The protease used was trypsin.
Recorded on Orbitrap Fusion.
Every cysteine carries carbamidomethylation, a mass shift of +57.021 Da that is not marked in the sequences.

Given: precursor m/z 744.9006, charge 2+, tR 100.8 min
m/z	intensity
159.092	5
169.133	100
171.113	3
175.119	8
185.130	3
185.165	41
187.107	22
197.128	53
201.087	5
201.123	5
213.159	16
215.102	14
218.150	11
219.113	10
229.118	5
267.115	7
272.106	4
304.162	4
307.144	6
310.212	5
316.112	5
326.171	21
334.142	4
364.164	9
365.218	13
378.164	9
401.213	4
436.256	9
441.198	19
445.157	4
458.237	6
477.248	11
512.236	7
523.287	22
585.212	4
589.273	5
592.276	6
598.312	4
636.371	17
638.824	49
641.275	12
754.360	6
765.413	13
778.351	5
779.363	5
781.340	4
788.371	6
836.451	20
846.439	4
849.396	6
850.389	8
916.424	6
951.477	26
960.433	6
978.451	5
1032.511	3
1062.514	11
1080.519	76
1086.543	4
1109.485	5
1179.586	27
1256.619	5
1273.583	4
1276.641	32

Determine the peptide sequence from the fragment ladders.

Precursor neutral mass is 1487.787 Da (m/z 744.9006, charge state 2+).

Beginning at water plus a proton (19.018), read the y ions from the C-terminus:
y2 218.150: +199.132 = a gap that fits A + K (order open)
y3 365.218: +147.068 = F
y4 436.256: +71.038 = A
y5 523.287: +87.031 = S
y6 636.371: +113.084 = L/I
y7 765.413: +129.042 = E
y8 836.451: +71.038 = A
y9 951.477: +115.026 = D
y10 1080.519: +129.042 = E
y11 1179.586: +99.067 = V
y12 1276.641: +97.055 = P
Spacing between the final y ion and MH+: 212.15 = a gap that fits L/I + V (order open)

b ladder, read from the N-terminal end, beginning with a proton (1.007):
b2 213.159: +212.152 = a gap that fits L/I + V (order open)
b3 310.212: +97.053 = P

That gives {212.152}PVEDAELSAF{199.132}; these steps do not settle the rest. L is written for L/I.

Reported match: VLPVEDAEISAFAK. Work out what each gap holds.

212.152 Da is VL, whose residues add up to 212.152.
199.132 Da is AK, whose residues add up to 199.132.
Its calculated mass is 1487.787 Da, and the precursor gives 1487.787.

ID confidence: secure
Ions assigned: 169.133 -> int. PV-CO, 185.165 -> a2, 197.128 -> int. PV, 201.087 -> int. AE, 201.123 -> y2-NH3, 213.159 -> b2, 218.150 -> y2, 219.113 -> int. AF, 229.118 -> int. VE, 310.212 -> b3, 316.112 -> int. EDA, 326.171 -> int. PVE, 365.218 -> y3, 436.256 -> y4, 441.198 -> int. PVED, 445.157 -> int. EDAE, 512.236 -> int. PVEDA, 523.287 -> y5, 636.371 -> y6, 638.824 -> y12++, 641.275 -> int. PVEDAE, 765.413 -> y7, 836.451 -> y8, 951.477 -> y9, 1062.514 -> y10-H2O, 1080.519 -> y10, 1179.586 -> y11, 1276.641 -> y12
Probable co-eluting peptide: DVYMQAWDLGCK/2 at m/z 743.33, with 215.102 -> b2, 307.144 -> y2, 364.164 -> y3, 378.164 -> b3, 477.248 -> y4, 592.276 -> y5, 778.351 -> y6, 849.396 -> y7